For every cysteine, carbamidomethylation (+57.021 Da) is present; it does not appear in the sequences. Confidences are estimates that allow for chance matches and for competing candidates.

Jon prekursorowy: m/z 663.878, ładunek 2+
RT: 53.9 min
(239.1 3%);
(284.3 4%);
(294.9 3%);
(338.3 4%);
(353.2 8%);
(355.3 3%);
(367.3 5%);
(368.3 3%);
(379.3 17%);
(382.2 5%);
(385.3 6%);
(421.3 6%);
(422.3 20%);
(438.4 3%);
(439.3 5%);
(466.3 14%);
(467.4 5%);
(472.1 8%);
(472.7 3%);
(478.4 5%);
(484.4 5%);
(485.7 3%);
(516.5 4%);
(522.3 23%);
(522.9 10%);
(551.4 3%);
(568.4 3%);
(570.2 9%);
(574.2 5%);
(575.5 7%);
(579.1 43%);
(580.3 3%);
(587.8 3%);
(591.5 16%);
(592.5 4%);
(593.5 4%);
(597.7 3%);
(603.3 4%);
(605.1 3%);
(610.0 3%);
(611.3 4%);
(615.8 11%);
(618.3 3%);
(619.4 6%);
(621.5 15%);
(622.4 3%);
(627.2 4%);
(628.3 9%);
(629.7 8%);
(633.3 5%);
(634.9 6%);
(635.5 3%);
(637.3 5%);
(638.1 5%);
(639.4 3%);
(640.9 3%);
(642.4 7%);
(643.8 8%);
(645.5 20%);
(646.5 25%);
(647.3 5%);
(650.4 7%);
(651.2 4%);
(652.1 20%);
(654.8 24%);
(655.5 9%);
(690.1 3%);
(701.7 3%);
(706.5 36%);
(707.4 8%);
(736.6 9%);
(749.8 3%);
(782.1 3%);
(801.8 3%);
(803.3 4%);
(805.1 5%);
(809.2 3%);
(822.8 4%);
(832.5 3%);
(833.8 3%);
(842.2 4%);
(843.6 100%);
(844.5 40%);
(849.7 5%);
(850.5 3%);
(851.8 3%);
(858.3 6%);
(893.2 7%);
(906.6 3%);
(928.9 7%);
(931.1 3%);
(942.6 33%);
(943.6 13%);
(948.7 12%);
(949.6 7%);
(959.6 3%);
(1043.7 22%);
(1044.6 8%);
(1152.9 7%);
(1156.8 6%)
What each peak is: 379.3: y3+, 478.4: y4+, 591.5: y5+, 706.5: y6+, 843.6: y7+, 422.3: y7++, 942.6: y8+, 472.1: y8++, 1043.7: y9+, 522.3: y9++, 1156.8: y10+, 579.1: y10++, 284.3: b3+, 385.3: b4+, 484.4: b5+, 621.5: b6+, 736.6: b7+, 849.7: b8+, 948.7: b9+, 367.3: b4-H2O+, 466.3: b5-H2O+, 654.8: parent-H2O++, 592.5: y5+ iso1, 622.4: b6+ iso1, 707.4: y6+ iso1, 844.5: y7+ iso1, 850.5: b8+ iso1, 943.6: y8+ iso1, 949.6: b9+ iso1, 1044.6: y9+ iso1
Rank 1: GILTVHDLVGFR (0.99)
Formula: C61H99N17O16
Bonds covered: 8 of 11
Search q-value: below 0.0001
Neutral mass: 1325.741 Da

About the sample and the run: Species sampled: Canis lupus familiaris. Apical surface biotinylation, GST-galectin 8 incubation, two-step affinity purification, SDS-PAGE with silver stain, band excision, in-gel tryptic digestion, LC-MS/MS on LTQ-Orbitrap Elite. Recorded for this sample: treatment: GST-galectin 8 pull-down; extract: apical biotinylation and two-step affinity purification. Enzymatic digestion was performed using trypsin. Setup: LTQ Orbitrap Elite, CID. Fragment m/z values are accurate only to about 0.5.